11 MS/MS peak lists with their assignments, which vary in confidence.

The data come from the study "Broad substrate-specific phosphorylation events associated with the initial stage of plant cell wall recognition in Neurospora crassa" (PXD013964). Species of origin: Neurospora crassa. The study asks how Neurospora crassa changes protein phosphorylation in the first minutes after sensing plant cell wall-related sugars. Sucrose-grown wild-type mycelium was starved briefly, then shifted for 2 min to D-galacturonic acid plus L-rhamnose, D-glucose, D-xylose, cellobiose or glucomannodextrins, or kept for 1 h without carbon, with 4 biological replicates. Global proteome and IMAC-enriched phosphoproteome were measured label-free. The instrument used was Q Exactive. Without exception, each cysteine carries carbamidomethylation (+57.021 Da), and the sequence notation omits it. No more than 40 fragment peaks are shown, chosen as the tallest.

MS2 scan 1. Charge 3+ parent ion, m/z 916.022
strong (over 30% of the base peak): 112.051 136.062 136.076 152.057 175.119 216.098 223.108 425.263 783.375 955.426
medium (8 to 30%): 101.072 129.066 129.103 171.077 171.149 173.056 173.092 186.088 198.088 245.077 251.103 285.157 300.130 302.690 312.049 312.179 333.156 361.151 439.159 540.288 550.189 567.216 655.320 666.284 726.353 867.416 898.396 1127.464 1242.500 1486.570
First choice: unassigned

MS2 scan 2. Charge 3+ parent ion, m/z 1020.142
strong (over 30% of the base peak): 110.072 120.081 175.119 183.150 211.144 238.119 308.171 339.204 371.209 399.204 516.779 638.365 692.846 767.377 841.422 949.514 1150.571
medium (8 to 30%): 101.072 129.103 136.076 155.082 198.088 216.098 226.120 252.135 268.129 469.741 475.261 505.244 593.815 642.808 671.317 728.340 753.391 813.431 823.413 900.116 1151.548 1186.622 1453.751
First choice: none found

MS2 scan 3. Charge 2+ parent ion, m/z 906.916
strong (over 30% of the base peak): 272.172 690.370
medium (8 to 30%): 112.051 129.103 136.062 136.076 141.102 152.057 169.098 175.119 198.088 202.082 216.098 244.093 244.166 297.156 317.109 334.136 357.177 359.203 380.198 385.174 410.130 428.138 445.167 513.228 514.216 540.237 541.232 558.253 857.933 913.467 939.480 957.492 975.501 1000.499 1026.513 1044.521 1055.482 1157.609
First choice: SNDQLLSPTS[Phospho]PPHSPR - fairly high, 95%
Formula: C73H118N23O29P | Theoretical neutral mass: 1811.8203 Da | Intensity explained: 55%
Ion assignments: {"175.119": "y1", "202.082": "b2", "216.098": "int DQ-CO", "244.093": "int DQ", "272.172": "y2", "317.109": "b3", "357.177": "int DQL", "359.203": "y3", "428.138": "b4-NH3", "445.167": "b4", "540.237": "b5-H2O", "558.253": "b5", "690.370": "y6", "857.933": "parent-H3PO4²⁺", "957.492": "y9-H3PO4", "1044.521": "y10-H3PO4", "1157.609": "y11-H3PO4"}

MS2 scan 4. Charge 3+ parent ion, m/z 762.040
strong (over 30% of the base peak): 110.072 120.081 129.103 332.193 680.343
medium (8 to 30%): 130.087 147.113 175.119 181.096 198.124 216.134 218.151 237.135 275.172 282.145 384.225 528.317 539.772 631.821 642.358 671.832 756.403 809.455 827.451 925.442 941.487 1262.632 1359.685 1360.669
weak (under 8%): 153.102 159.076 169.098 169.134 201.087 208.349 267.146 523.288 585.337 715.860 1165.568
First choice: KSS[Phospho]VTISAAPPSHNANGGPVGGAK - low, 45%; or KSSVTIS[Phospho]AAPPSHNANGGPVGGAK - very low, 25%; or KSSVT[Phospho]ISAAPPSHNANGGPVGGAK - very low, 20%; or KS[Phospho]SVTISAAPPSHNANGGPVGGAK - very low, 10%
Ion assignments (first sequence): {"110.072": "imm H", "129.103": "y1-H2O", "130.087": "y1-NH3", "147.113": "y1", "159.076": "int SA", "169.098": "int AP", "198.124": "b2-H2O", "216.134": "b2", "218.151": "y2", "275.172": "y3", "282.145": "int PPS", "332.193": "y4", "384.225": "b4-H3PO4", "528.317": "y6", "539.772": "y12²⁺", "585.337": "y7", "631.821": "y14²⁺", "642.358": "y8", "671.832": "y15-NH3²⁺", "680.343": "y15²⁺", "715.860": "y16²⁺", "756.403": "y9", "827.451": "y10", "925.442": "b9", "941.487": "y11", "1165.568": "y13", "1262.632": "y14", "1359.685": "y15", "1360.669": "y15 isotope"}

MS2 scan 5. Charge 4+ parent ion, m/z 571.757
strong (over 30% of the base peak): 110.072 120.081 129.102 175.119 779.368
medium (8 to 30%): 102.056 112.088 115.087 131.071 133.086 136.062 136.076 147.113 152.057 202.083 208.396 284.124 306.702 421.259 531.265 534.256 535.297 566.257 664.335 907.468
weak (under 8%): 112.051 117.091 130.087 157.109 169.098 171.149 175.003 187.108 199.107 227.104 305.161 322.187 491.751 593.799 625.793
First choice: no peptide assigned

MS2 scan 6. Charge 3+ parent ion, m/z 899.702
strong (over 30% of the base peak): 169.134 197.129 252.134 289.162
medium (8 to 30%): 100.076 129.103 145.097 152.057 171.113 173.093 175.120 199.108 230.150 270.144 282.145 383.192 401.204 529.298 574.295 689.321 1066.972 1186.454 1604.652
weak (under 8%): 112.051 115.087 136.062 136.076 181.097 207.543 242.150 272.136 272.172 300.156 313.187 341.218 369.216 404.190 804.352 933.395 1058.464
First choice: unidentified

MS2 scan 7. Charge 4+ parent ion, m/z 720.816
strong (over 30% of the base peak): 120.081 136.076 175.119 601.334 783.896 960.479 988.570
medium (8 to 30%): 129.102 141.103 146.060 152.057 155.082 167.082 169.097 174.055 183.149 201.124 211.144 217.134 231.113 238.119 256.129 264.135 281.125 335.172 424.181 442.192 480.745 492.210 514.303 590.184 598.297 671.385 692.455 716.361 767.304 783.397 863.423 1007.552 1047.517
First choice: no reliable match

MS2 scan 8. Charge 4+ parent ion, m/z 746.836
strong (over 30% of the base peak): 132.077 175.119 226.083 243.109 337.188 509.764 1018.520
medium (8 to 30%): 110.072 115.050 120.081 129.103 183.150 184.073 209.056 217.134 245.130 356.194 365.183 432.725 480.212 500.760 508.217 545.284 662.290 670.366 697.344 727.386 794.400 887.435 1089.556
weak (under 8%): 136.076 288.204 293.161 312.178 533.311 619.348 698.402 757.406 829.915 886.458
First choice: unassigned

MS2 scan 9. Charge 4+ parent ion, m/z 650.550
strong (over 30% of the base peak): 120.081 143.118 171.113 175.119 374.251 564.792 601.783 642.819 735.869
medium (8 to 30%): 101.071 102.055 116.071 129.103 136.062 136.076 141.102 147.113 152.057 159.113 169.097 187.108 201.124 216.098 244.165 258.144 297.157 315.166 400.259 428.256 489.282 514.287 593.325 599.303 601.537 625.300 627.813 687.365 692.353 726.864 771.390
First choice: no peptide assigned

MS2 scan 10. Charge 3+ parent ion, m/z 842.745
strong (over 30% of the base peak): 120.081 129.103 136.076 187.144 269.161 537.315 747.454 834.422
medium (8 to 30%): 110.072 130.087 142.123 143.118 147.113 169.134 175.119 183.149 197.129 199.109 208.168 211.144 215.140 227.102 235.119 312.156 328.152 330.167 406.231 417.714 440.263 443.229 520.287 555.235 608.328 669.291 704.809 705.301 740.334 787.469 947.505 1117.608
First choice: not identified

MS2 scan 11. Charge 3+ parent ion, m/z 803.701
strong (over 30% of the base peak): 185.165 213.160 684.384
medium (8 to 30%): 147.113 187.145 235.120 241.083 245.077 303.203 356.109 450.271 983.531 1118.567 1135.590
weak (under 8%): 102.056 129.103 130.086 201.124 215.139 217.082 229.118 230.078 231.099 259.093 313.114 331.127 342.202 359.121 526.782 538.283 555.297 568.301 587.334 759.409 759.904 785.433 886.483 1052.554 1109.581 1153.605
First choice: LVEEDENDTITS[Phospho]PTTPHFGVK - high, 98%
Formula: C101H158N25O41P | Theoretical neutral mass: 2408.0785 Da | Intensity explained: 86%
Ion assignments: {"102.056": "imm E", "129.103": "y1-H2O", "130.086": "y1-NH3", "147.113": "y1", "185.165": "a2", "187.145": "int TI-CO", "201.124": "int VE-CO", "213.160": "b2", "215.139": "int TI", "217.082": "int DT", "229.118": "int VE", "230.078": "int ND", "231.099": "int EE-CO", "235.120": "int PH", "241.083": "int EE-H2O", "245.077": "int ED", "259.093": "int EE", "303.203": "y3", "313.114": "int NDT-H2O", "331.127": "int NDT", "342.202": "b3", "359.121": "int DEN", "450.271": "y4", "526.782": "y10-H3PO4²⁺", "538.283": "int PHFGV", "587.334": "y5", "684.384": "y6", "785.433": "y7", "886.483": "y8", "983.531": "y9", "1052.554": "y10-H3PO4", "1153.605": "y11-H3PO4"}